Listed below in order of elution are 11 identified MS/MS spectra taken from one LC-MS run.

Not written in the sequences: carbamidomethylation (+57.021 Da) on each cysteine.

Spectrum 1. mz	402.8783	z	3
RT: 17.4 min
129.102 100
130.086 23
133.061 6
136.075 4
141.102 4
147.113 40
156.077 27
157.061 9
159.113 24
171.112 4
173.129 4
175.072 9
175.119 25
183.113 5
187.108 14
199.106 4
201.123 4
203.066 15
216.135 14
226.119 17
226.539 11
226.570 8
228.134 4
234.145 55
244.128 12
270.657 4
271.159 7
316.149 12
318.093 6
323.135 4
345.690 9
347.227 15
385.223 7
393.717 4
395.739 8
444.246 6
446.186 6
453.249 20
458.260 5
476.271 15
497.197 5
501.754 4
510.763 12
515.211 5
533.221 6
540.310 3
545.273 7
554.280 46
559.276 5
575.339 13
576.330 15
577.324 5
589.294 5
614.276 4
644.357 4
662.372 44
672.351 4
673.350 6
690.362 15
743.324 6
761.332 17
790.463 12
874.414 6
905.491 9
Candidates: {"VSDDKSVEISK": 0.99}
Annotated peaks:
mz,ion
129.102,y1-18
130.086,y1-17
147.113,y1
159.113,a2
173.129,int. IS-28
175.072,int. SD-28
183.113,int. IS-18
187.108,b2
201.123,int. IS
203.066,int. SD
216.135,y2-18
234.145,y2
244.128,int. DK
316.149,int. SVE
318.093,int. SDD
347.227,y3
395.739,y7^2+
444.246,y8-18^2+
446.186,int. SDDK
453.249,y8^2+
458.260,y4-18
476.271,y4
501.754,y9-18^2+
510.763,y9^2+
545.273,y10-18^2+
554.280,y10^2+
575.339,y5
614.276,b6-18
644.357,y6-18
662.372,y6
790.463,y7
905.491,y8

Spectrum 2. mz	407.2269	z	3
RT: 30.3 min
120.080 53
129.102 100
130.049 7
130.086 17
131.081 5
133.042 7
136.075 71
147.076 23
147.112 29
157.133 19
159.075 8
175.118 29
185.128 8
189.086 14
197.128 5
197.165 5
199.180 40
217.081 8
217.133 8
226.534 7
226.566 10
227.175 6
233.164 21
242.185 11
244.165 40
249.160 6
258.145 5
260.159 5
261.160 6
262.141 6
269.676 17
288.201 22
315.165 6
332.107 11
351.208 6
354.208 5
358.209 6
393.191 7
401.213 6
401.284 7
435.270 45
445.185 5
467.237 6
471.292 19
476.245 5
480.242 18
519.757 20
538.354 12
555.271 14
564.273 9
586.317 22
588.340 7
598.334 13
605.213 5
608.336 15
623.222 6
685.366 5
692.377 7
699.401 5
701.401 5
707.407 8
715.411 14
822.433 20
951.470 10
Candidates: {"IIDSVKYPER": 0.98}
Annotated peaks:
mz,ion
136.075,Imm-Y
175.118,y1
199.180,a2
227.175,b2
401.213,y3
564.273,y4
692.377,y5
Likely also present: LASEDVKAFDK [z=3] - y1 147.112, b2 185.128, y2 262.141, y4 480.242, y5 608.336, y6 707.407, y7 822.433, y8 951.470

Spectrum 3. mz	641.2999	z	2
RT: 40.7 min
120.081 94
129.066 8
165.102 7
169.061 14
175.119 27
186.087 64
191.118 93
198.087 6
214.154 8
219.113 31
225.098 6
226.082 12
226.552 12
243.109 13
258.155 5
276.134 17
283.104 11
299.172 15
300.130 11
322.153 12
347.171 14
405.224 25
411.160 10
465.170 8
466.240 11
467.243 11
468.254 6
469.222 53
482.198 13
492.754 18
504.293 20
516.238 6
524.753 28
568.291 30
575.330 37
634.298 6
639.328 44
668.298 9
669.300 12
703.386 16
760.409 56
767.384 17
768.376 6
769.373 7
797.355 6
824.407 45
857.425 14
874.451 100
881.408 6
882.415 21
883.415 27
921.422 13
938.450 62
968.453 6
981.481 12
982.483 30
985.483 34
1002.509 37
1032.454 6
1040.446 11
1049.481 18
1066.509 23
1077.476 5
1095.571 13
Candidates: {"QINEYLCGER": 0.90}
Annotated peaks:
mz,ion
175.119,y1
214.154,a2
634.298,y5
797.355,y6
1040.446,y8
Likely also present: GQIVNVSDGYAR [z=2] - b2 186.087, b3 299.172, y4 466.240, y6 668.298, y8 881.408

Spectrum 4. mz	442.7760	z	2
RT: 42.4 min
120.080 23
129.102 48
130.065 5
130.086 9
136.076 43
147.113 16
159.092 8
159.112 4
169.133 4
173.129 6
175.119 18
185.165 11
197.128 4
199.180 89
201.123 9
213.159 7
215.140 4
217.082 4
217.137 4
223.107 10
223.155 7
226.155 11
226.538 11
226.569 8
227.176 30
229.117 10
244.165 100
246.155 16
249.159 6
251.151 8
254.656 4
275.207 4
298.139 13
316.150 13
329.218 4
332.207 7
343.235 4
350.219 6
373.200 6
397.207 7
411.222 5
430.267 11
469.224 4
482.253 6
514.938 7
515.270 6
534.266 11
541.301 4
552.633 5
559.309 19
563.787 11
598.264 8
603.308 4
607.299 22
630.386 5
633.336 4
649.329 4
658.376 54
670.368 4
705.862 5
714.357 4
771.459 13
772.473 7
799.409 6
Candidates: {"LLVESVPK": 0.99}
Annotated peaks:
mz,ion
129.102,y1-18
130.086,y1-17
147.113,y1
169.133,int. VP-28
185.165,int. LV-28
197.128,int. VP
199.180,a2
201.123,int. VE-28
213.159,int. LV
217.082,int. ES
226.155,y2-18
227.176,b2
229.117,int. VE
244.165,y2
298.139,int. VES-18
316.150,int. VES
343.235,y3
430.267,y4
541.301,y5-18
559.309,y5
658.376,y6
771.459,y7

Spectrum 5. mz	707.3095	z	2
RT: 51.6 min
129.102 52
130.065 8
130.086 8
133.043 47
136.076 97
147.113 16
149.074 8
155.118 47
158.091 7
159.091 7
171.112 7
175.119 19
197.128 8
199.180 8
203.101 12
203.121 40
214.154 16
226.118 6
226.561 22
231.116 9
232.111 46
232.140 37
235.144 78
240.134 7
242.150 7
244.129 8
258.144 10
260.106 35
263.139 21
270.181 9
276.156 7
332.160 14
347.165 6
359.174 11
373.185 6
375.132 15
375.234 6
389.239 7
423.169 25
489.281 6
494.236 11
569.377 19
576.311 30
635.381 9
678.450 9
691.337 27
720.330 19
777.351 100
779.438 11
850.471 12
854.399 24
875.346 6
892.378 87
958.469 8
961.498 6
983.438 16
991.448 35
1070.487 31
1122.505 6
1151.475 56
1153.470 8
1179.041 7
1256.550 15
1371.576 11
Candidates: {"YVCVDGPEFDGR": 0.99}
Annotated peaks:
mz,ion
133.043,Imm-C(cam)
136.076,Imm-Y
158.091,y1-17
175.119,y1
232.111,int. VC-28
232.140,y2
235.144,a2
260.106,int. VC
263.139,b2
347.165,y3
359.174,int. VCV
375.132,int. CVD
423.169,b3
494.236,y4
720.330,y6
777.351,y7
875.346,y8-17
892.378,y8
991.448,y9
1151.475,y10

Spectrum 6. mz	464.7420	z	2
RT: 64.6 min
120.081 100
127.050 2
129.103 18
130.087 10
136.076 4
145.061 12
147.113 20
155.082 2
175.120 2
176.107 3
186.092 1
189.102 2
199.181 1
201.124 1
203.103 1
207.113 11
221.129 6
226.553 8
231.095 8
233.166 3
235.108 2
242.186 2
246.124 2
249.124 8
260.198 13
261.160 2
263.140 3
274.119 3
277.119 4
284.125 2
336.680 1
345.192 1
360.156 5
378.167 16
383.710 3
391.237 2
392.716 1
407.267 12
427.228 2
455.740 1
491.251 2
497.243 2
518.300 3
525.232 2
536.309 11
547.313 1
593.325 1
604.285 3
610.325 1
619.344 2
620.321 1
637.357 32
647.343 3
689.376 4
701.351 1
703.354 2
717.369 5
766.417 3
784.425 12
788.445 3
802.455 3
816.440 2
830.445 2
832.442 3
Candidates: {"GSFTEFLK": 0.99}
Annotated peaks:
mz,ion
120.081,Imm-F
127.050,b2-18
129.103,y1-18
130.087,y1-17
145.061,b2
147.113,y1
207.113,int. SF-28
221.129,int. FT-28
233.166,int. FL-28
235.108,int. SF
242.186,y2-18
249.124,int. FT
260.198,y2
261.160,int. FL
274.119,b3-18
277.119,int. EF
360.156,int. FTE-18
378.167,int. FTE
383.710,y6-18^2+
392.716,y6^2+
407.267,y3
427.228,y7-18^2+
455.740,prec-18^2+
491.251,int. TEFL
518.300,y4-18
525.232,int. FTEF
536.309,y4
619.344,y5-18
637.357,y5
766.417,y6-18
784.425,y6

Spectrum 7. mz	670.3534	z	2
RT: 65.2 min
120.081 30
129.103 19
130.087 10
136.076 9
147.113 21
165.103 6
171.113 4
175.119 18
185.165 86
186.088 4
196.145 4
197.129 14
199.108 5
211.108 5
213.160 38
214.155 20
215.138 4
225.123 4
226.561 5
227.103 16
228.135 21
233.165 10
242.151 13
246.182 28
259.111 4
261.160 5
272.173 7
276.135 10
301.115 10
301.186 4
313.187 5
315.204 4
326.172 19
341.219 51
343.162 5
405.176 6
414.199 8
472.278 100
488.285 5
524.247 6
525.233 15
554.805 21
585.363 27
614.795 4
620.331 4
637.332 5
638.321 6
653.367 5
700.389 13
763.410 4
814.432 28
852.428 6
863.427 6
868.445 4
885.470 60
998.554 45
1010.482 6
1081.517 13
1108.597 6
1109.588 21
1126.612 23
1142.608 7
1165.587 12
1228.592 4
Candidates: {"[-17.0265]-QVEQLRDVVDR": 0.85}
Annotated peaks:
mz,ion
175.119,y1
211.108,b2
488.285,y4
852.428,b7
1165.587,b10
Likely also present: IVQLANDLPEVK [z=2] - y1 147.113, b2 213.160, y2 246.182, b3 341.219, y4 472.278, y5 585.363, y6 700.389, y7 814.432, y8 885.470, y9 998.554, y10 1126.612

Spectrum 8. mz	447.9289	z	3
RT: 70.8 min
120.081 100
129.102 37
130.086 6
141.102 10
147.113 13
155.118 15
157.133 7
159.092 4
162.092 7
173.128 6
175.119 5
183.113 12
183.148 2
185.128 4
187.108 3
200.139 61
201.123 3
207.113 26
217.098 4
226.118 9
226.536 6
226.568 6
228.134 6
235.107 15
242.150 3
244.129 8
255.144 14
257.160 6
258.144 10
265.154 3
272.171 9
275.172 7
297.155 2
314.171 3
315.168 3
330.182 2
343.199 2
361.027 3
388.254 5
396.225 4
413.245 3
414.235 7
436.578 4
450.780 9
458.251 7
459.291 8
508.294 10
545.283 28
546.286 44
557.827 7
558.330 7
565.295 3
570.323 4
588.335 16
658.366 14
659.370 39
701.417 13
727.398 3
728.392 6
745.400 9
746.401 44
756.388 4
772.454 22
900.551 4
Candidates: {"NIVDKAIEALQK": 0.99}
Annotated peaks:
mz,ion
129.102,y1-18
130.086,y1-17
147.113,y1
200.139,a2
228.134,b2
257.160,y2-18
258.144,y2-17
275.172,y2
314.171,int. AIE
315.168,int. DKA
343.199,int. VDK
388.254,y3
414.235,int. VDKA
450.780,y8^2+
459.291,y4
508.294,y9^2+
557.827,y10^2+
558.330,y10^2+ M+1
570.323,b5
588.335,y5
701.417,y6
772.454,y7
900.551,y8
Likely also present: FSISWPR [z=2] - y1 175.119, b2 235.107, y2 272.171, y3 458.251, y4 545.283, y5 658.366, y6 745.400

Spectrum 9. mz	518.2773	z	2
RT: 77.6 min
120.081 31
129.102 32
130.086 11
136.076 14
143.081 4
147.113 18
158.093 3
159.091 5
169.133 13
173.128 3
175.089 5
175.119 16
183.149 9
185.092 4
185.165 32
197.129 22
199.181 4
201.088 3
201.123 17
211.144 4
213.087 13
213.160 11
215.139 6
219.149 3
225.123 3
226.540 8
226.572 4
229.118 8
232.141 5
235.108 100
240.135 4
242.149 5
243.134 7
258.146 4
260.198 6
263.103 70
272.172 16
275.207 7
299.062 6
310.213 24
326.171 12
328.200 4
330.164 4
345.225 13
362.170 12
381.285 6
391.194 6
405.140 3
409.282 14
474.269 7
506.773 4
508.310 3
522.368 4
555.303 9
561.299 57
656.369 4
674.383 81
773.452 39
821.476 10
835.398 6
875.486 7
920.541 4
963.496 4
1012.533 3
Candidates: {"DFVLSELGR": 0.99}
Annotated peaks:
mz,ion
120.081,Imm-F
158.093,y1-17
173.128,int. LS-28
175.119,y1
185.165,int. VL-28
201.123,int. LS
213.160,int. VL
215.139,int. EL-28
225.123,int. EL-18
232.141,y2
235.108,a2
243.134,int. EL
263.103,b2
328.200,y3-17
330.164,int. LSE
345.225,y3
362.170,b3
474.269,y4
561.299,y5
656.369,y6-18
674.383,y6
773.452,y7

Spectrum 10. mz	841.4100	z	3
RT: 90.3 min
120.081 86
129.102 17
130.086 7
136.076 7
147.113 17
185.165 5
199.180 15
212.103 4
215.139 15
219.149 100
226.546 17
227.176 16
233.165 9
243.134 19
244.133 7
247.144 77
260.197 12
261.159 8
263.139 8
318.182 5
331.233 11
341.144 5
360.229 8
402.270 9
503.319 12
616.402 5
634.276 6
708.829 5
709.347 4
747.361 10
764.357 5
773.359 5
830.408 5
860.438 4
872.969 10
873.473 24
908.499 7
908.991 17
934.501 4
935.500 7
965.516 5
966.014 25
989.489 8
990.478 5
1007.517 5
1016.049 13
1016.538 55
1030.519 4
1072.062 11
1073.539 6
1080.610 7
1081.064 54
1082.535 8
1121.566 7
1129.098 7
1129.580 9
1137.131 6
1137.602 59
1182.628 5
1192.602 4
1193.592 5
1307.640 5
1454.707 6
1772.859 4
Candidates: {"HHMIDIIEPNEYFNAFLYQK": 0.90}
Annotated peaks:
mz,ion
120.081,Imm-F
129.102,y1-18
130.086,y1-17
136.076,Imm-Y
147.113,y1
634.276,b5
747.361,b6
860.438,b7
989.489,b8
1193.592,y9
Likely also present: FVIETNAGNTVREGMGNIITAALK [z=3] - b2 247.144, y2 260.197, y3 331.233, b3 360.229, y4 402.270, y5 503.319, y6 616.402

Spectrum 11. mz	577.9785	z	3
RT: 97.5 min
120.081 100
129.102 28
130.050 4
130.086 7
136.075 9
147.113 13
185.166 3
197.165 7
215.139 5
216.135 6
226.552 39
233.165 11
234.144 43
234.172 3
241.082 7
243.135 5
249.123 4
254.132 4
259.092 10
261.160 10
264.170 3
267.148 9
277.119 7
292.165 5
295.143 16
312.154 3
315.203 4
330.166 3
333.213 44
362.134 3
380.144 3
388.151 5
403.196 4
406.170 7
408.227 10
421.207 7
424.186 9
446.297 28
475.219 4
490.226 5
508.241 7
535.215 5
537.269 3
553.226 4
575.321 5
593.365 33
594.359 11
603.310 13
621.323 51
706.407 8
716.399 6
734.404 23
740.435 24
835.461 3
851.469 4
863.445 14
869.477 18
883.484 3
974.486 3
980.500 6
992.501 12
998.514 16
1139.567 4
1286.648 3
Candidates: {"KYESLLEEFFIVSK": 0.99}
Annotated peaks:
mz,ion
120.081,Imm-F
129.102,y1-18
130.086,y1-17
136.075,Imm-Y
147.113,y1
215.139,y4-17^2+
216.135,y2-18
233.165,int. FI-28
234.144,y2
241.082,int. EE-18
243.135,int. LE
249.123,int. EF-28
259.092,int. EE
261.160,int. FI
264.170,a2
267.148,int. FF-28
277.119,int. EF
292.165,b2
295.143,int. FF
312.154,int. ESL-18
315.203,y3-18
330.166,int. ESL
333.213,y3
362.134,int. YES-18
380.144,int. YES
403.196,b3-18
408.227,int. FFI
421.207,b3
424.186,int. EFF
446.297,y4
490.226,b4-18
508.241,b4
537.269,int. EFFI
553.226,int. EEFF
593.365,y5
603.310,b5-18
621.323,b5
716.399,b6-18
734.404,b6
740.435,y6
835.461,a7
851.469,y7-18
863.445,b7
869.477,y7
974.486,b8-18
980.500,y8-18
992.501,b8
998.514,y8
1139.567,b9

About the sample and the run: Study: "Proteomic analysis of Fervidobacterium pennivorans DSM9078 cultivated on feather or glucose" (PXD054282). The sample was taken from Fervidobacterium pennivorans DSM 9078. The sample: strain: DSM 9078; genome: CP003260. Enzymatic digestion was performed using trypsin. Mass spectrometer used: Orbitrap Exploris 480.